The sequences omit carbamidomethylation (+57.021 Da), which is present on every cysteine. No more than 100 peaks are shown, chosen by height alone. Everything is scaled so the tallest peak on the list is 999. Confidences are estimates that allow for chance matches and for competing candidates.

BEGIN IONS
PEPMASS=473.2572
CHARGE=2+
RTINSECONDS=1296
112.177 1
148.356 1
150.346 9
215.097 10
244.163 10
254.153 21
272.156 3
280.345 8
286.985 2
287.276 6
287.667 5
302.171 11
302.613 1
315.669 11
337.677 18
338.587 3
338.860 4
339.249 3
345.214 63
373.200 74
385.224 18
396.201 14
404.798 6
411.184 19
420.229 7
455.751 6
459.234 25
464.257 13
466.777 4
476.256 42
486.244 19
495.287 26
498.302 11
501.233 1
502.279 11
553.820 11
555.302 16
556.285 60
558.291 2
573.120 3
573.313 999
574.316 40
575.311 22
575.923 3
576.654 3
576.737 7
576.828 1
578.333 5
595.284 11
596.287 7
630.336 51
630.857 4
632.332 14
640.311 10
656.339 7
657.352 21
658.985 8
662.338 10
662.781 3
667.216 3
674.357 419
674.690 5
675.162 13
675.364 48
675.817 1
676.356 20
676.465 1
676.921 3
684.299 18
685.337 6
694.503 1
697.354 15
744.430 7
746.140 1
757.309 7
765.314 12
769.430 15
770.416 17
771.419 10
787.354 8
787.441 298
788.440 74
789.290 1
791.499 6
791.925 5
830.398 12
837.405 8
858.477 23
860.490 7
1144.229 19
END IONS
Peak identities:
y4: 476.256
y5 +P: 573.313
y6 +T: 674.357
y7 +L: 787.441
y8 +A: 858.477
b3 +SAL: 272.156
b4 +T: 373.200
y4-NH3: 459.234
y5-NH3: 556.285
y7-H2O: 769.430
y7-NH3: 770.416
b7-H2O: 640.311
a3: 244.163
parent-H2O^2+: 464.257
y5 isotope: 574.316
y6 isotope: 675.364
y7-NH3 isotope: 771.419
y7 isotope: 788.440
Potential peptides:
1. SALTPMGIR: 99%
Error: -12.1 ppm
Matched intensity: 75%
Organism: Periconia digitata
Measured neutral mass: 944.500 Da
Order taken from the database: M6-R9

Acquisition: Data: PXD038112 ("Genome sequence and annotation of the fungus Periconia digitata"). Sample: Periconia digitata. Sample details: strain: Y3 (CNCM I-4278); material: mycelium. Peptides were generated by digestion with trypsin. Spectrometer: timsTOF Pro.